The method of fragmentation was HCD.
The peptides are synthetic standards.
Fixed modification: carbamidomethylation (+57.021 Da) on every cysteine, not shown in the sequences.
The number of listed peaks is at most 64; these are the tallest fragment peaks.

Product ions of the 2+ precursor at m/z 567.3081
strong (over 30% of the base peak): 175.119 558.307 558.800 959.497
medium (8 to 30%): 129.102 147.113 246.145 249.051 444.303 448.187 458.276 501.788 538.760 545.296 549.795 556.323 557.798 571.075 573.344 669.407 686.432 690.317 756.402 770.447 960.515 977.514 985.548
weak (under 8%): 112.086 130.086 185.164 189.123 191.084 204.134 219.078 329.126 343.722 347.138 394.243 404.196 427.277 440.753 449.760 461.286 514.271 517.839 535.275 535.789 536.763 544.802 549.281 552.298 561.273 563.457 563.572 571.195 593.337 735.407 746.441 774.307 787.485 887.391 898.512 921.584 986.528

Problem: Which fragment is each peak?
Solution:
ion	m/z
y1 +R	175.119
y3 +IR	444.303
y4 +E	573.344
y5 +L	686.432
y5++	343.722
y6 +T	787.485
y6++	394.243
y7++ +Q	458.276
y8++ +S	501.788
b2 +MS	219.078
b3 +Q	347.138
b4 +T	448.187
b5 +L	561.273
b6 +E	690.317
b8 +IR	959.497
y3-NH3	427.277
y4-NH3	556.323
y5-NH3	669.407
y6-NH3	770.447
y7-NH3	898.512
y7-NH3++	449.760
y8-NH3	985.548
b3-H2O	329.126
a2	191.084
parent-H2O++	558.307
parent-NH3++	558.800
immonium R-NH3	112.086

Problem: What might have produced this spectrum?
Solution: MSQTLEIRR [0.99]

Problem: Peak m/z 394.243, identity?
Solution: Identity of m/z 394.243: y6++ - the last 6 residues (TLEIRR), charge 2+.